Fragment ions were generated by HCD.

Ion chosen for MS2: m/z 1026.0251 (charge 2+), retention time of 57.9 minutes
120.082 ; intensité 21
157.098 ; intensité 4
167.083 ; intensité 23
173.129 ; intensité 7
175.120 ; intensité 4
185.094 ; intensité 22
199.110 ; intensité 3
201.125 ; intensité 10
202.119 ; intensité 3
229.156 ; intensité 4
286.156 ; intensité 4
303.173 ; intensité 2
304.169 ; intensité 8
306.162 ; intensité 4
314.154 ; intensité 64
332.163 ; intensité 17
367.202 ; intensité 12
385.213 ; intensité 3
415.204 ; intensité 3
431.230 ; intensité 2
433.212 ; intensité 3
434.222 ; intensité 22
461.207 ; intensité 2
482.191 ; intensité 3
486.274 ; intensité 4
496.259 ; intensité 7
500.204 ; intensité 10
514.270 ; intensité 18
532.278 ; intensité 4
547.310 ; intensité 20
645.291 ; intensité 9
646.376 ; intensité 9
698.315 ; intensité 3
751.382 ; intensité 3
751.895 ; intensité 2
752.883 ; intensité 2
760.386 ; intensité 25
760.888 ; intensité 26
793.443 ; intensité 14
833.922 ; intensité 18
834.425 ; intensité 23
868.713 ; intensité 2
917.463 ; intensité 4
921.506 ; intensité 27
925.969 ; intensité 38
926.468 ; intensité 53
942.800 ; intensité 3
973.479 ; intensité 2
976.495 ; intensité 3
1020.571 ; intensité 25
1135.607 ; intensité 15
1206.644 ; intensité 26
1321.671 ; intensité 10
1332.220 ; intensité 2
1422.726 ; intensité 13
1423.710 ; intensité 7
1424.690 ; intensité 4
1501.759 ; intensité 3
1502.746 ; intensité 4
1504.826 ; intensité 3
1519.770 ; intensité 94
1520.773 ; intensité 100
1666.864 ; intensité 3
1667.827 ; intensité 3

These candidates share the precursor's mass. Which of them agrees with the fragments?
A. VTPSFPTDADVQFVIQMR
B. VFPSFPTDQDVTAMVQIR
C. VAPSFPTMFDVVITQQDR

A; VTPSFPTDADVQFVIQMR.

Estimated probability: 0.99
Peaks accounted for:
175.120,y1 +R
306.162,y2 +M
434.222,y3 +Q
547.310,y4 +I
646.376,y5 +V
793.443,y6 +F
921.506,y7 +Q
1020.571,y8 +V
1135.607,y9 +D
1206.644,y10 +A
1321.671,y11 +D
1422.726,y12 +T
1519.770,y13 +P
760.386,y13²⁺
1666.864,y14 +F
833.922,y14²⁺
925.969,y16²⁺ +PS
976.495,y17²⁺ +T
201.125,b2 +VT
385.213,b4 +PS
532.278,b5 +F
1501.759,y13-H2O
1502.746,y13-NH3
751.382,y13-H2O²⁺
917.463,y16-NH3²⁺
367.202,b4-H2O
514.270,b5-H2O
173.129,a2
157.098,int PS-CO
167.083,int PS-H2O
185.094,int PS
199.110,int TP
314.154,int PSF-H2O
332.163,int PSF
433.212,int TPSF
461.207,int FPTD
500.204,int PTDAD
645.291,int PSFPTD
120.082,imm. F
760.888,y13²⁺ M+1
834.425,y14²⁺ M+1
926.468,y16²⁺ M+1
1520.773,y13 M+1